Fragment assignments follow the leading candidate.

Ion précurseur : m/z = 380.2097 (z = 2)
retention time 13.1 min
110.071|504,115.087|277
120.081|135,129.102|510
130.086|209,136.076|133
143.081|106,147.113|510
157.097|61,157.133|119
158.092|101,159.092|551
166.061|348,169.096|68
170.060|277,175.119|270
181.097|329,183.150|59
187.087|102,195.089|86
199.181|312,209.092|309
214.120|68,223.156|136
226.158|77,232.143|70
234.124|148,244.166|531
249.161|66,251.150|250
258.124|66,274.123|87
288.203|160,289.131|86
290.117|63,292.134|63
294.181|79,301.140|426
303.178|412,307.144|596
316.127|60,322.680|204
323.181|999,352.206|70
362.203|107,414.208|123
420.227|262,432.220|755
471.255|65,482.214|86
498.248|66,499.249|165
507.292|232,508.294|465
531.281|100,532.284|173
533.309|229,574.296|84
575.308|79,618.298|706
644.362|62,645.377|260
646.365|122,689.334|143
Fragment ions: y1-NH3 158.09, b2-NH3 169.10, y1 175.12, y2 232.14, y3 303.18, y4-H2O 414.21, y4 432.22, y6 574.30
Proposed peptide: KGAAEAGR
Probability correct: 90%
Modified residues: none
Chemical formula: C30H54N12O11
Calculated monoisotopic mass: 758.4035 Da
Precursor error: +1.8 ppm
Explained intensity: 13%
Bond coverage: 5 of 7
Residues whose order the peaks leave open: K1-G2

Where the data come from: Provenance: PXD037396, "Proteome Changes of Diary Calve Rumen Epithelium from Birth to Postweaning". Taxonomy: Bos taurus. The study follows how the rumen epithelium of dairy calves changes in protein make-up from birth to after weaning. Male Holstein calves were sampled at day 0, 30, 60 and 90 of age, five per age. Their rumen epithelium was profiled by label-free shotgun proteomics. Conditions of this sample: strain: Holstein; material: rumen epithelium. Peptides were generated by digestion with trypsin. Fragmentation by HCD; spectra measured on Q Exactive HF.